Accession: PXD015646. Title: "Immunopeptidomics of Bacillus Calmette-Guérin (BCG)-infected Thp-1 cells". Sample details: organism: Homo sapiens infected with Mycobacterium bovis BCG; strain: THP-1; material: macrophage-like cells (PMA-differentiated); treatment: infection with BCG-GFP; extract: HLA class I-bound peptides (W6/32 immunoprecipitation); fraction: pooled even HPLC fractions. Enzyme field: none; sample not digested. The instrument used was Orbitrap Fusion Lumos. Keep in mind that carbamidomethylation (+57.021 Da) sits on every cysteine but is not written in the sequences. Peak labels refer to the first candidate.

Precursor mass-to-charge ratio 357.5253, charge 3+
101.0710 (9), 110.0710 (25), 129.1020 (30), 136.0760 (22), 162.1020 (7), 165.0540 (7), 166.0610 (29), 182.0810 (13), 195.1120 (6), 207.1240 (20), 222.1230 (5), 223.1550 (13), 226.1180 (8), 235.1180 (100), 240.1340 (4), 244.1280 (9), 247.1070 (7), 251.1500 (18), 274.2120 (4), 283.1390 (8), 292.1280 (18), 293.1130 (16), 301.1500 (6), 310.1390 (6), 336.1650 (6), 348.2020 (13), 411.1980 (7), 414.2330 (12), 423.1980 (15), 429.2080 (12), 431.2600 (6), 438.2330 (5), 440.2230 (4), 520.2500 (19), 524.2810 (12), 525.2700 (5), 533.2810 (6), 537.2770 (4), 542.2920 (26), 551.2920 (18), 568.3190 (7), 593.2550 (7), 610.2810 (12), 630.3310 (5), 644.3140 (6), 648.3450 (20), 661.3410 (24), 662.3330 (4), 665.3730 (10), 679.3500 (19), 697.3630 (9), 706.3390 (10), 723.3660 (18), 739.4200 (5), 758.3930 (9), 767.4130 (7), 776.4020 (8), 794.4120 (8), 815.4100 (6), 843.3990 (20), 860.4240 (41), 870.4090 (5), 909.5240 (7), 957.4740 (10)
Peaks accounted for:
  860.4240 y7
  110.0710 Imm-H
  136.0760 Imm-Y
  648.3450 int(PHLGDK)
  843.3990 y7-NH3
  520.2500 int(PHLGD)
  292.1280 y2-H2O
  723.3660 y6
  293.1130 y2-NH3
  423.1980 int(HLGD)
  348.2020 b3
  182.0810 y1
  429.2080 int(GDKQ)
  414.2330 int(LGDK)
  610.2810 y5
  706.3390 y6-NH3
  957.4740 y8
  101.0710 Imm-Q
  593.2550 y5-NH3
  301.1500 int(GDK)
  310.1390 y2
  438.2330 y3
Peptide call: IPHLGDKQY 99%
Modifications: none | Formula: C49H75N13O14 | Calculated mass: 1069.5556 Da | Precursor mass error: -1.5 ppm | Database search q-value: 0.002 | Observed mass: 1069.554 Da